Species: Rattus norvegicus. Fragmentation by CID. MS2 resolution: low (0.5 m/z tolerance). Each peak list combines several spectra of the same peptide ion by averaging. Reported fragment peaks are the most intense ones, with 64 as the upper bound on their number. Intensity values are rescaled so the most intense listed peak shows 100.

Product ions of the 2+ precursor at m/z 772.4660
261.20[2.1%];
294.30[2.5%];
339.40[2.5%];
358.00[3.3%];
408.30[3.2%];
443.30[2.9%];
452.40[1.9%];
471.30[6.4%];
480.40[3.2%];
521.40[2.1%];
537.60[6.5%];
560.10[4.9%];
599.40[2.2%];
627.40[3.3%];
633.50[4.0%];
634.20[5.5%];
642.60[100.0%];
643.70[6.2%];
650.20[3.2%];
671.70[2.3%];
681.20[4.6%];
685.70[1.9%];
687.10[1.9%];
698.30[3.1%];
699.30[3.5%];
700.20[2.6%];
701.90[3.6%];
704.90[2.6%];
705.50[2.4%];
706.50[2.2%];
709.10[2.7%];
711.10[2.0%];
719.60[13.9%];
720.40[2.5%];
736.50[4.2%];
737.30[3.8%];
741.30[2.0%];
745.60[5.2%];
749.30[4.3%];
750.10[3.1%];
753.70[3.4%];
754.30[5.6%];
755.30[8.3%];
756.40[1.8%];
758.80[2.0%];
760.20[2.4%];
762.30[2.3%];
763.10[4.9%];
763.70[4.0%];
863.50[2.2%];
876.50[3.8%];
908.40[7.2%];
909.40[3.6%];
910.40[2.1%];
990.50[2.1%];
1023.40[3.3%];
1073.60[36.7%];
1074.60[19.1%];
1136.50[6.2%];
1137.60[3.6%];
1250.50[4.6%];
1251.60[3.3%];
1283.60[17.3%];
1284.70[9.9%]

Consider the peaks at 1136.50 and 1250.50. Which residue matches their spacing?
For a gap of 114.00, the match is asparagine (N), with residue mass 114.04.

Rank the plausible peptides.
FLPLPLTQLLNKF [0.99]

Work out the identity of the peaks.
634.20 y5
762.30 y6
1073.60 y9
1283.60 y11
642.60 y11(2+)
358.00 b3
471.30 b4
681.20 b6
1023.40 b9
1136.50 b10
1250.50 b11
754.30 a7
1074.60 y9 13C
1137.60 b10 13C
1251.60 b11 13C
1284.70 y11 13C

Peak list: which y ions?
y5, y6, y9 and y11.

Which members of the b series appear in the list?
b3, b4, b6, b9, b10 and b11.

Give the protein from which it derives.
All-trans-retinol 13,14-reductase (Retsat, Q8VHE9), residues 212 to 224.